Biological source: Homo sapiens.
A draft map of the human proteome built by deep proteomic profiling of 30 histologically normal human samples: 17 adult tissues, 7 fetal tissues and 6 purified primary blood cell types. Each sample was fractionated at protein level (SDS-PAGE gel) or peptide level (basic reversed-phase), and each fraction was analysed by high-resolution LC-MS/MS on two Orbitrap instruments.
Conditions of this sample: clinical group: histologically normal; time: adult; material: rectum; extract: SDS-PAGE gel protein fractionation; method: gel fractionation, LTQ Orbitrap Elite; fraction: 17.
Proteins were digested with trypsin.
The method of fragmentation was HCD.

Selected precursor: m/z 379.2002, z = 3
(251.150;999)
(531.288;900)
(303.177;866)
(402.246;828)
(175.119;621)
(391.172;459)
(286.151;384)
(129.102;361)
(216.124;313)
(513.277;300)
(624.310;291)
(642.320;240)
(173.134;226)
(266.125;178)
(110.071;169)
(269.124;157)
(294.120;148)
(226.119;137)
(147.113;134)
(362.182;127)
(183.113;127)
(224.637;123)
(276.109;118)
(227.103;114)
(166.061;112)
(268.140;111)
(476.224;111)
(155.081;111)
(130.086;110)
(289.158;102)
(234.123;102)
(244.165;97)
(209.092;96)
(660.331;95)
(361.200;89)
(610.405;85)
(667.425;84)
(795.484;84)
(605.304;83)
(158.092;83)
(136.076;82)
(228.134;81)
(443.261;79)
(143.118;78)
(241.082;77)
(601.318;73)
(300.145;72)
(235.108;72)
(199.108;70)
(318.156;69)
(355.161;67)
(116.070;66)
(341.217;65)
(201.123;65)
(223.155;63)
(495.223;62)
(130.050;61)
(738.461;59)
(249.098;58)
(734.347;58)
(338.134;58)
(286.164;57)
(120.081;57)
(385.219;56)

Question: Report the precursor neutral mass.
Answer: 1134.579 Da, found by subtracting 1.00728 from the m/z and multiplying the difference by 3.

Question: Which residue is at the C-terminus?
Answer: R = arginine.

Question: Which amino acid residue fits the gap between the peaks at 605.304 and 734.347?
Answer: The interval measures 129.043 and matches glutamate (E), residue mass 129.043.

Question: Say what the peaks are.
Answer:
- y1, 175.12
- y2, 303.18
- y3, 402.25
- y4, 531.29
- y5, 660.33
- b2, 251.15
- b5, 605.30
- b6, 734.35
- y1-NH3, 158.09
- y2-NH3, 286.15
- y3-NH3, 385.22
- y4-H2O, 513.28
- y5-H2O, 642.32
- b3-H2O, 361.20
- b3-NH3, 362.18
- a2, 223.16
- int. PE-CO, 199.11
- int. PE-H2O, 209.09
- int. QP, 226.12
- int. PE, 227.10
- int. VQ, 228.13
- int. HQ, 266.13
- int. QPE, 355.16
- imm(H), 110.07

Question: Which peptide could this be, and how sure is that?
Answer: LHQPEEVQR (almost certain)

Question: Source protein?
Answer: Nucleoside diphosphate phosphatase ENTPD5 (ENTPD5, O75356), residues 315 to 323.

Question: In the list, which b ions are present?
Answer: b2, b5 and b6.

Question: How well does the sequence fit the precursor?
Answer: Calculated m/z 379.2000 implies an error of +0.5 ppm.

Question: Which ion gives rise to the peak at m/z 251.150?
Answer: Peak m/z 251.150 -> b2: the first 2 residues (LH), charge 1+.